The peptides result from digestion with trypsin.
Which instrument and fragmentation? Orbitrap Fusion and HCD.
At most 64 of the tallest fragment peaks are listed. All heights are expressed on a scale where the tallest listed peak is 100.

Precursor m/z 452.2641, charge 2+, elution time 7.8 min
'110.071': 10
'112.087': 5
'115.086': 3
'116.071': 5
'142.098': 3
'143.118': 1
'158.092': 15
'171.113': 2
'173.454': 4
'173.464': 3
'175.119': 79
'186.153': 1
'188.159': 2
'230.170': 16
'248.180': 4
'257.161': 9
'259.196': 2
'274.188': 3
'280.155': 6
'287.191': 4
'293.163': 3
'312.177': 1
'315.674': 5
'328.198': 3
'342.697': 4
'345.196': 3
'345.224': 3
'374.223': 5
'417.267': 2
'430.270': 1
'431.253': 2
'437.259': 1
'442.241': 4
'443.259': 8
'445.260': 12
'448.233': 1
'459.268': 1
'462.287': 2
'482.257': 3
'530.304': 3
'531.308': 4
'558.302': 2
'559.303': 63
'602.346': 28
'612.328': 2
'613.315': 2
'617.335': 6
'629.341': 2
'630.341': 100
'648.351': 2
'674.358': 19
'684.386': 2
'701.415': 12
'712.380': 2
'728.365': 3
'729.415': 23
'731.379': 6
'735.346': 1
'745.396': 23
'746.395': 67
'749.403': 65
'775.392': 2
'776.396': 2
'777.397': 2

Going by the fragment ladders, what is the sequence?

With a charge of 2+, the precursor at m/z 452.2641 amounts to 902.514 Da as a neutral molecule.

The y series is read from the C-terminus and starts from water plus a proton (19.018):
y1 175.119: +156.101 = R
y2 274.188: +99.069 = V
y3 345.224: +71.036 = A
y4 459.268: +114.044 = N
y5 530.304: +71.036 = A
y6 617.335: +87.031 = S
Delta (MH+ - last y): 286.19 = G with the terminal +229.16

b series, read from the N-terminus, starting from a proton (1.007):
b1 287.191: +286.184 = G with the terminal +229.16
b2 374.223: +87.032 = S
b3 445.260: +71.037 = A
b4 559.303: +114.043 = N
b5 630.341: +71.038 = A
b6 729.415: +99.074 = V
From the final b ion to the whole peptide (MH+ minus water): 156.10 = R

The matching peptide is (+229.16)-GSANAVR; 902.514 Da is its calculated mass.

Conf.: secure, 99%
Ions assigned: immonium R-NH3 = 112.087 | internal AV-CO = 143.118 | y1-NH3 = 158.092 | internal AV = 171.113 | y1 = 175.119 | intact tag = 230.170 | y2-NH3 = 257.161 | a1 = 259.196 | y2 = 274.188 | b1 = 287.191 | y3-NH3 = 328.198 | y3 = 345.224 | b2 = 374.223 | a3 = 417.267 | y4-NH3 = 442.241 | precursor-H2O^2 = 443.259 | b3 = 445.260 | y4 = 459.268 | y5 = 530.304 | a4 = 531.308 | b4 = 559.303 | a5 = 602.346 | b5-H2O = 612.328 | b5-NH3 = 613.315 | y6 = 617.335 | b5 = 630.341 | a6 = 701.415 | b6-NH3 = 712.380 | b6 = 729.415